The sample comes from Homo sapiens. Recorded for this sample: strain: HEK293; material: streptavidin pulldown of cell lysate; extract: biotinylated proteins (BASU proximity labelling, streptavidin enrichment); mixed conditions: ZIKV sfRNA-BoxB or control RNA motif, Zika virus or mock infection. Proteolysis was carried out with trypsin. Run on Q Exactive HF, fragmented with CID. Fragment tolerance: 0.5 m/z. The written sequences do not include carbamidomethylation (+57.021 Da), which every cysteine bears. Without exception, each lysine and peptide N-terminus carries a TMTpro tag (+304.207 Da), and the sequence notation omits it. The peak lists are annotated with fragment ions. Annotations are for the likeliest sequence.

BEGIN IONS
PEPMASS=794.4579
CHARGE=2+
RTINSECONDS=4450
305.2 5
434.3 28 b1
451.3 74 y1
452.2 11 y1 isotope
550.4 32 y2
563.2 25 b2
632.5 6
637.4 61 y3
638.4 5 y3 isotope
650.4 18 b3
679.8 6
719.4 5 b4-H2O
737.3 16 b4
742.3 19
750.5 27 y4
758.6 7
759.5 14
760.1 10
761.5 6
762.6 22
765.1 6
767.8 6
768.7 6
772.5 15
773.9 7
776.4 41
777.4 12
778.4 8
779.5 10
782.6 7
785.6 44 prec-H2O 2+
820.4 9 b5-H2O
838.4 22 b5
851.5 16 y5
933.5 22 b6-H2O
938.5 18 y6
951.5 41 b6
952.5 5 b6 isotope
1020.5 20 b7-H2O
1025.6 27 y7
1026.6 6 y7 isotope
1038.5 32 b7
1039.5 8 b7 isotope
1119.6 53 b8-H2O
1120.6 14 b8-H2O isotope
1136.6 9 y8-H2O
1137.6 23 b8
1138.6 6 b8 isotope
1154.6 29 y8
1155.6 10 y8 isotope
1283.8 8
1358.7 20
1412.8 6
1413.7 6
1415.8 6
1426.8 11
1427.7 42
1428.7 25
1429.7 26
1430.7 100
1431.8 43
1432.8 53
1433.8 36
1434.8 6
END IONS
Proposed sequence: EESSTLSVK
Conf.: high, 99%
Molecular formula: C56[13C]14H120N12[15N]4O24
Mass error: -0.0 ppm
Share of listed intensity explained: 54%
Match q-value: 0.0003
Protein: F-box only protein 5 (FBXO5, Q9UKT4)
Taxon: Homo sapiens